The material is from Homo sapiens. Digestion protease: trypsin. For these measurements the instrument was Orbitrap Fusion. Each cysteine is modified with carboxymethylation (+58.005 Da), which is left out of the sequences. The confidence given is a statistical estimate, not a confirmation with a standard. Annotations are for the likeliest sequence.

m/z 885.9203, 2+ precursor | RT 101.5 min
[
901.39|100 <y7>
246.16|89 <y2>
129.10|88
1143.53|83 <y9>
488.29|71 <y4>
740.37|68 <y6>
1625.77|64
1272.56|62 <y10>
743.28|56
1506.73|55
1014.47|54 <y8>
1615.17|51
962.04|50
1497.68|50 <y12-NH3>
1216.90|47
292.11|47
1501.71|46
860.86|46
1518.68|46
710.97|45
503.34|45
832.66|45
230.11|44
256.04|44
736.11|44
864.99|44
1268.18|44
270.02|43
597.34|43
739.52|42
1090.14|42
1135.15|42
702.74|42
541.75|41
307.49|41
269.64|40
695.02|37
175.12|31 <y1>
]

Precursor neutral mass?
It comes to 1769.826 Da, via (m/z − 1.00728) × 2.

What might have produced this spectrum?
1. KQELEEICHDLEAR 0.99

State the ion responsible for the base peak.
m/z: 901.39 | Ion: y7 | Description: the last 7 residues (CHDLEAR), charge 1+